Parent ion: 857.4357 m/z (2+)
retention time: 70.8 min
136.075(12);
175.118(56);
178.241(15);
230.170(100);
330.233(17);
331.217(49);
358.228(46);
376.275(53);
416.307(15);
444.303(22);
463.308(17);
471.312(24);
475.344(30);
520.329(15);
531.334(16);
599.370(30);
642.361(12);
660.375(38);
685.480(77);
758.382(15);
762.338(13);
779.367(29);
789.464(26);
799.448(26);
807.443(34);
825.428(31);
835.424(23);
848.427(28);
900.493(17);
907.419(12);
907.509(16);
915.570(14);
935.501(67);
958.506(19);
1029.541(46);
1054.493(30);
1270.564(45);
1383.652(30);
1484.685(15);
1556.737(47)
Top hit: [TMT6plex]-TISEFQPTYQDR, probability 99%
Intensity explained: 51% | Cleavages seen: 7 of 11 | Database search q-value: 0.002 | Protein: Sodium/potassium-transporting ATPase subunit beta (ATP1B1, A0ABI7W9M3) | Location: 60-71 | Species: Felis catus | Observed mass: 1712.857 Da | Order taken from the database: P7-D11
Peak labels:
  136.075 imm(Y)
  175.118 y1
  230.170 whole tag
  331.217 b1
  416.307 a2
  444.303 b2
  531.334 b3
  642.361 b4-H2O
  660.375 b4
  762.338 y6-NH3
  779.367 y6
  807.443 b5
  848.427 prec-H2O(2+)
  907.419 y7
  907.509 a6
  935.501 b6
  1054.493 y8
  1270.564 y10
  1383.652 y11

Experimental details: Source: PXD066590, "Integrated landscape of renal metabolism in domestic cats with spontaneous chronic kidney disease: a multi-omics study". Biological source: Felis catus. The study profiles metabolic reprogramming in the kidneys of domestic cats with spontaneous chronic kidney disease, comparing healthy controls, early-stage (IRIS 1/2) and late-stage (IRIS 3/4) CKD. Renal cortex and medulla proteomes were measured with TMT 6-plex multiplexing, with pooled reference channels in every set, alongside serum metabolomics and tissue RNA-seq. Experimental condition: material: kidney cortex. Proteolysis: trypsin. The peptides were measured on Orbitrap Fusion Lumos.